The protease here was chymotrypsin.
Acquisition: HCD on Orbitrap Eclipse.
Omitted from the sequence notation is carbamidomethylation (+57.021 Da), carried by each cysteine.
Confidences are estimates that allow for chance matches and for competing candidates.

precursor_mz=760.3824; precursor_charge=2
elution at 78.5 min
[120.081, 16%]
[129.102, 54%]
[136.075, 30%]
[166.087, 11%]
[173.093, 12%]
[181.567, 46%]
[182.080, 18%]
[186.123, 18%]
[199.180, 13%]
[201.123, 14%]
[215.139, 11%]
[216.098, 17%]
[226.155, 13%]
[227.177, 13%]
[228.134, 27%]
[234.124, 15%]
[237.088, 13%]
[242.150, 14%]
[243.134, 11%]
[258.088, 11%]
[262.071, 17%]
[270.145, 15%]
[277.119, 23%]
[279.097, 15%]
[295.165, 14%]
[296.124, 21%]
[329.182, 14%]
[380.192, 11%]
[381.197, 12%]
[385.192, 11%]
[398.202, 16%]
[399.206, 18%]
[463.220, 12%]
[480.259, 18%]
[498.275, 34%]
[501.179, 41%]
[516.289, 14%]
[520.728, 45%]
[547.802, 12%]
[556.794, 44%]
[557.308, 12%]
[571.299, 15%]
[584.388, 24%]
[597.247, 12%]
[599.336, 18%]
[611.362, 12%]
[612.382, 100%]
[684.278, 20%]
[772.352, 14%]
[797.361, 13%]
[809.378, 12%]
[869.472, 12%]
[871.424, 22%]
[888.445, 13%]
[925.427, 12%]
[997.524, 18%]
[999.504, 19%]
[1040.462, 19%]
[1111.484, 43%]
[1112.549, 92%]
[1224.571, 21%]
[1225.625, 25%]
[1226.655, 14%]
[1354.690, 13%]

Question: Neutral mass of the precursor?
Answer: 1518.750 Da; that is (m/z − 1.00728) times 2.

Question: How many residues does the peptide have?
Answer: 13 residues long.

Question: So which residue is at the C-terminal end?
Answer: Phenylalanine [F].

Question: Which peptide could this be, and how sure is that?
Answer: ITRAGLPCQDLEF, probability 99%

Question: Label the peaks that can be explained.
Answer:
120.081	imm. F
166.087	y1
215.139	b2
242.150	internal AGL
277.119	y2-H2O
501.179	internal PCQD
584.388	a6
612.382	b6
869.472	b8
997.524	b9
1112.549	b10
1225.625	b11
1354.690	b12

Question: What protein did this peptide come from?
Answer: Succinate dehydrogenase [ubiquinone] flavoprotein subunit, mitochondrial (SDHA, P31040), residues 280 to 292.

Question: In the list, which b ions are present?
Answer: b2, b6, b8, b9, b10, b11 and b12.